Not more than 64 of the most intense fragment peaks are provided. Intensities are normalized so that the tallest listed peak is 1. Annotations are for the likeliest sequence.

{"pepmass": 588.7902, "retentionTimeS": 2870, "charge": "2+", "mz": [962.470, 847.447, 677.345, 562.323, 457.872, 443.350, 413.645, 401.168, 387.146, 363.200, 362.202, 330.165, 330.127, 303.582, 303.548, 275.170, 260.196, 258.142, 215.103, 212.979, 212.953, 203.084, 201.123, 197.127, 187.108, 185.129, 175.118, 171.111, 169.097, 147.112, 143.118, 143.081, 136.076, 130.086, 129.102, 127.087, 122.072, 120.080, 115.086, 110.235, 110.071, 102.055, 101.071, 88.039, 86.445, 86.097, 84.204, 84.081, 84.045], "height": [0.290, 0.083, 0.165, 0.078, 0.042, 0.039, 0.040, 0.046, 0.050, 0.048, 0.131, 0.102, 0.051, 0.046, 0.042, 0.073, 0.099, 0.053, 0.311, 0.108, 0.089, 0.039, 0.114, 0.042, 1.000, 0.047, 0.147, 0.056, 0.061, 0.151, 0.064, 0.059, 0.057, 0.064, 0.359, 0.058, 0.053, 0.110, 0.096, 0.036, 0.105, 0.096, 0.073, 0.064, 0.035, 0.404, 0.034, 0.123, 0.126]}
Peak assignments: 147.112 (y_1), 275.170 (y_3), 362.202 (y_4), 562.323 (y_6), 677.345 (y_7), 847.447 (y_9), 962.470 (y_10), 215.103 (b_2), 330.127 (b_3), 387.146 (b_4), 129.102 (y_1-H2O), 130.086 (y_1-NH3), 258.142 (y_3-NH3), 330.165 (y_7-H2O²⁺), 88.039 (a_1), 187.108 (a_2), 143.118 (int GL-CO), 171.111 (int GL), 201.123 (int SI), 401.168 (int DGLN[Deamidated]), 84.081 (immonium K-NH3), 86.097 (immonium L/I)
Candidate: DVDGLN[Deamidated]SISAGK (confidence 99%)
Mods: deamidation on N6
Theoretical neutral mass: 1175.5670 Da
Matched intensity: 68%
Bond coverage: 8 of 11
Source protein: C-1-tetrahydrofolate synthase, cytoplasmic (MTHFD1, A4FUD0)
Protein positions: 123-134
Precursor neutral mass: 1175.566 Da
Order taken from the database: D1-V2, S7-I8, A10-G11

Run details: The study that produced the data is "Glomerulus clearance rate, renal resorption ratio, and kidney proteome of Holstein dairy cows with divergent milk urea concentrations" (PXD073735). Source species: Bos taurus. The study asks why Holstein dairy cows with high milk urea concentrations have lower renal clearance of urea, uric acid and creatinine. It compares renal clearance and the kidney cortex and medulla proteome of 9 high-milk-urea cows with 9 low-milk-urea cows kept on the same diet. The sample: strain: German Holstein; material: kidney cortex and medulla; medium: total mixed ration, 15% crude protein. Digestion: trypsin. Acquired on Q Exactive HF.